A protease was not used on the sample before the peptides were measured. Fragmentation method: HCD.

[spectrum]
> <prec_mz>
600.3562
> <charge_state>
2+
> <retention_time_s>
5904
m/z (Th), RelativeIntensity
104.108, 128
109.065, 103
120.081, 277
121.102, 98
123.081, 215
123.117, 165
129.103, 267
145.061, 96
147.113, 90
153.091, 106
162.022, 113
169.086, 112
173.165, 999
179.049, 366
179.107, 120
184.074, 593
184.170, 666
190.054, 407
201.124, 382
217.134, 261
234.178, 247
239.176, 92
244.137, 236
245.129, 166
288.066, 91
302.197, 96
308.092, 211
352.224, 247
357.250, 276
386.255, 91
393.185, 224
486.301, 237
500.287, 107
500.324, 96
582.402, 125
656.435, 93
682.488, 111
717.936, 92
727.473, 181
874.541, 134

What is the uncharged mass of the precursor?
In daltons, 1198.698, from (m/z − 1.00728) × 2.

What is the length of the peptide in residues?
Its length is 11 residues.

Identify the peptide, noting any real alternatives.
1. DLPFATVVPLK: 99%

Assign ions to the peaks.
y1 +K 147.113, y3 +PL 357.250, y6 +TVV 656.435, y7 +A 727.473, y8 +F 874.541, y9(2+) +P 486.301, y1-H2O 129.103, a2 201.124, F immonium 120.081

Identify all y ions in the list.
y1, y3, y6, y7, y8 and y9.